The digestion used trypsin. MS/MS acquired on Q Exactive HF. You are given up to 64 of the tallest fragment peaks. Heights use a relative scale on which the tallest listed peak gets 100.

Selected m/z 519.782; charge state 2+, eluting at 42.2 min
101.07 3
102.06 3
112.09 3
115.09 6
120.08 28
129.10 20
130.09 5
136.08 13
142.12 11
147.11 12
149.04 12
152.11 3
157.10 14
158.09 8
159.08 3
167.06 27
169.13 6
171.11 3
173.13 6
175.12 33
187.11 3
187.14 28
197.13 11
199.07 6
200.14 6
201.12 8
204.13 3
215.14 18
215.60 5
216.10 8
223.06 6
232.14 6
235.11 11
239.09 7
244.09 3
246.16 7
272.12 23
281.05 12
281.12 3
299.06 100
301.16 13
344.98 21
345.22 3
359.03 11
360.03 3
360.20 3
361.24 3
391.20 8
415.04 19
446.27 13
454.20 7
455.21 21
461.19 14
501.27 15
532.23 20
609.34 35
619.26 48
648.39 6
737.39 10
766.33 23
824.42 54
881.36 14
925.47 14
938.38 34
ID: LTSQYTVAR - almost certain, 99%
PTMs: none | Chemical formula: C45H75N13O15 | Explained intensity: 28% | Cleavages seen: 8 of 8 | Neutral mass: 1037.549 Da | Stretches of unproven order: none
Identified fragments:
101.07 3 imm(Q)
102.06 3 none
112.09 3 imm(R-NH3)
115.09 6 none
120.08 28 none
129.10 20 none
130.09 5 none
136.08 13 imm(Y)
142.12 11 none
147.11 12 none
149.04 12 none
152.11 3 none
157.10 14 none
158.09 8 y1-NH3
159.08 3 none
167.06 27 none
169.13 6 none
171.11 3 none
173.13 6 none
175.12 33 y1
187.11 3 none
187.14 28 a2
197.13 11 b2-H2O
199.07 6 none
200.14 6 none
201.12 8 none
204.13 3 none
215.14 18 b2
215.60 5 none
216.10 8 none
223.06 6 none
232.14 6 none
235.11 11 none
239.09 7 none
244.09 3 none
246.16 7 y2
272.12 23 none
281.05 12 none
281.12 3 none
299.06 100 none
301.16 13 none
344.98 21 none
345.22 3 y3
359.03 11 none
360.03 3 none
360.20 3 y6-H2O²⁺
361.24 3 none
391.20 8 none
415.04 19 none
446.27 13 y4
454.20 7 none
455.21 21 none
461.19 14 none
501.27 15 none
532.23 20 none
609.34 35 y5
619.26 48 none
648.39 6 none
737.39 10 y6
766.33 23 none
824.42 54 y7
881.36 14 none
925.47 14 y8
938.38 34 none